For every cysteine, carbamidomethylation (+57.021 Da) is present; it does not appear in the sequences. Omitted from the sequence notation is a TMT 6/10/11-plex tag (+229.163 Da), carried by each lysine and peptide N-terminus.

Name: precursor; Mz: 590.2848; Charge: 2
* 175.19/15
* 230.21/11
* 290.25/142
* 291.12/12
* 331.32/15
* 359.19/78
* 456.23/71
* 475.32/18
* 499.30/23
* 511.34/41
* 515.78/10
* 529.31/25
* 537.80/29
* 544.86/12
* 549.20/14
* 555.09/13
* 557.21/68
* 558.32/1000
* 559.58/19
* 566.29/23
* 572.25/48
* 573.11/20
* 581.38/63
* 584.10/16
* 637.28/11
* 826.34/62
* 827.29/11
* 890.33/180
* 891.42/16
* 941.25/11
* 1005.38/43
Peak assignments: 290.25 = y2, 558.32 = b3-H2O, 581.38 = precursor-H2O²⁺, 890.33 = b6, 891.42 = b6 13C, 1005.38 = b7
Peptide matches: {"AQM[+15.9949]QADDR": "highly likely, 90%"}
Formula: C43[13C]4H79N14[15N]O18S
Backbone bonds with an ion: 2 of 7
Observed mass: 1178.555 Da

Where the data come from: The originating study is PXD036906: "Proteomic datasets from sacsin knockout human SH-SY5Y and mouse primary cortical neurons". The specimen is from Mus musculus. The proteins had been digested by trypsin. Frag. method: CID. Low-resolution MS/MS; allow 0.5 m/z on fragment masses.